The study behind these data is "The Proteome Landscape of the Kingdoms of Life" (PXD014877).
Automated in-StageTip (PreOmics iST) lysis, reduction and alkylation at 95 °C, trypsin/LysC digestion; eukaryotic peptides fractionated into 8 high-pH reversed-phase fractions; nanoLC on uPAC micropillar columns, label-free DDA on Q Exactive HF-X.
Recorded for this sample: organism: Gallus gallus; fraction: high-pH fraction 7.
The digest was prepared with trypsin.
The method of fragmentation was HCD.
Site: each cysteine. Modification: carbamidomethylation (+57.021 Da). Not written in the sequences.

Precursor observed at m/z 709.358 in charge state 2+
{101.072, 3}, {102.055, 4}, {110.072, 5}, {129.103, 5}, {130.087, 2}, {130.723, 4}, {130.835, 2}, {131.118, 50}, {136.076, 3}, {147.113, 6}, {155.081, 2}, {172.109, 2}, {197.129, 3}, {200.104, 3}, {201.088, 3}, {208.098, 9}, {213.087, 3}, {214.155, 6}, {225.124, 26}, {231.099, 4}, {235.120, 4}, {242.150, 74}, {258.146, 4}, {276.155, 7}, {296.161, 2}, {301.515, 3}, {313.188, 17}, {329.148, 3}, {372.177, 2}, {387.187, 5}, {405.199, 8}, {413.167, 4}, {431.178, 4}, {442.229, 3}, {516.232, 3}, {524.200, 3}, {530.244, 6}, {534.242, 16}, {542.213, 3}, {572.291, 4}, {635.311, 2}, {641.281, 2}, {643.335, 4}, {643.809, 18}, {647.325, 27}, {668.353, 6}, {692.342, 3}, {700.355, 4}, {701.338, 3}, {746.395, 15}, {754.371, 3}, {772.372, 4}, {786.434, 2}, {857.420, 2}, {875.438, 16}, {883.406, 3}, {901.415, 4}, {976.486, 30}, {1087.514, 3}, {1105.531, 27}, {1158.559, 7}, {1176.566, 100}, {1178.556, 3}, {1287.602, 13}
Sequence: LQAETEVLEEEK
ID confidence: 99%
Molecular formula: C60H100N14O25
Calculated mass: 1416.6984 Da
Share of listed intensity explained: 77%
Bond coverage: 10 of 11
Protein match: Fos-related antigen 2 (FOSL2, P18625)
Organism: Gallus gallus
Order taken from the database: L1-Q2
Matched peaks: y1 147.113, y2 276.155, y3 405.199, y4 534.242, y5 647.325, y6 746.395, y7 875.438, y8 976.486, y9 1105.531, y10 1176.566, b2 242.150, b3 313.188, b4 442.229, y1-H2O 129.103, y1-NH3 130.087, y2-H2O 258.146, y3-H2O 387.187, y4-H2O 516.232, y7-H2O 857.420, y9-H2O 1087.514, y10-H2O 1158.559, y11-NH3 1287.602, y11-H2O++ 643.809, b2-NH3 225.124, b3-NH3 296.161, a2 214.155, p-H2O++ 700.355, int(QA-CO) 172.109, int(QA) 200.104, int(AE) 201.088, int(ET-H2O) 213.087, int(ET) 231.099, int(QAE) 329.148, int(LEE) 372.177, int(AETE) 431.178, imm(Q) 101.072, imm(E) 102.055